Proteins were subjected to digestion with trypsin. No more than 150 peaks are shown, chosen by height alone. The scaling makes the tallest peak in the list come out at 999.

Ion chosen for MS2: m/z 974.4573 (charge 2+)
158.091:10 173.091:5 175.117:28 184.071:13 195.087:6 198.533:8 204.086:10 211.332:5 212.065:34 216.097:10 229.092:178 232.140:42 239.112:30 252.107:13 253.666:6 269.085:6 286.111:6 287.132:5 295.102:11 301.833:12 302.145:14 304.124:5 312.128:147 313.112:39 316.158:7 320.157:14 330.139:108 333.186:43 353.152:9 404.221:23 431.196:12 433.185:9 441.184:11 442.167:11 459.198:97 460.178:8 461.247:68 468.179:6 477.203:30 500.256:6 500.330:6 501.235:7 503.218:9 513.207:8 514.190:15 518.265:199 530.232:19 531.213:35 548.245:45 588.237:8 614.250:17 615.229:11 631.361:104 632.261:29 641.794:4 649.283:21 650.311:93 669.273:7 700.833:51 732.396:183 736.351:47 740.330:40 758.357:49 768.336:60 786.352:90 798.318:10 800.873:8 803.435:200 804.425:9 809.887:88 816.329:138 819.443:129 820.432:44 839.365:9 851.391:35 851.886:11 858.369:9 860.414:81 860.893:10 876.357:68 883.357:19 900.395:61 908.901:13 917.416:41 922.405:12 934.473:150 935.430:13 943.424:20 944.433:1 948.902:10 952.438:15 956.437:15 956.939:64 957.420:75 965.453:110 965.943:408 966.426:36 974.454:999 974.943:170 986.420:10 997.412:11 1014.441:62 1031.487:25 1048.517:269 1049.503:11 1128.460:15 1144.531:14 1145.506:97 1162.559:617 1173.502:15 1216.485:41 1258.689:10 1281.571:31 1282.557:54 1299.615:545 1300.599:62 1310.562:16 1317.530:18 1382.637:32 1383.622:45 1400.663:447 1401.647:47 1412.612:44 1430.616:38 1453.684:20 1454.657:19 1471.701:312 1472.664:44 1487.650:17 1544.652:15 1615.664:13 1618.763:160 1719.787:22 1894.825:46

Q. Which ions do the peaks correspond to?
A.
175.12	y1+
232.14	y2+
333.19	y3+
404.22	y4+
461.25	y5+
518.27	y6+
732.40	y8+
803.44	y9+
934.47	y10+
1048.52	y11+
1162.56	y12+
1299.62	y13+
650.31	y13++
1400.66	y14+
700.83	y14++
1471.70	y15+
736.35	y15++
1618.76	y16+
809.89	y16++
860.41	y17++
229.09	b2+
330.14	b3+
477.20	b4+
548.25	b5+
649.28	b6+
786.35	b7+
900.40	b8+
1014.44	b9+
1487.65	b14+
158.09	y1-NH3+
316.16	y3-NH3+
500.26	y6-H2O+
501.24	y6-NH3+
1031.49	y11-NH3+
1144.53	y12-H2O+
641.79	y13-NH3++
1382.64	y14-H2O+
1383.62	y14-NH3+
1453.68	y15-H2O+
1454.66	y15-NH3+
800.87	y16-H2O++
212.07	b2-NH3+
312.13	b3-H2O+
313.11	b3-NH3+
459.20	b4-H2O+
460.18	b4-NH3+
530.23	b5-H2O+
531.21	b5-NH3+
632.26	b6-NH3+
768.34	b7-H2O+
883.36	b8-NH3+
997.41	b9-NH3+
1128.46	b10-NH3+
1412.61	b13-H2O+
302.15	a3+
758.36	a7+
965.45	precursor-H2O++
965.94	precursor-NH3++
974.45	precursor++
173.09	internal AT
216.10	internal NT
239.11	internal TH
252.11	internal HN
287.13	internal GGAT
320.16	internal TFA

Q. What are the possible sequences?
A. NNTFATHNNMATLGGATGR - 0.99

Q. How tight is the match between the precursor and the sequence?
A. The calculated m/z equals 974.4581; accordingly, the error equals -0.9 ppm.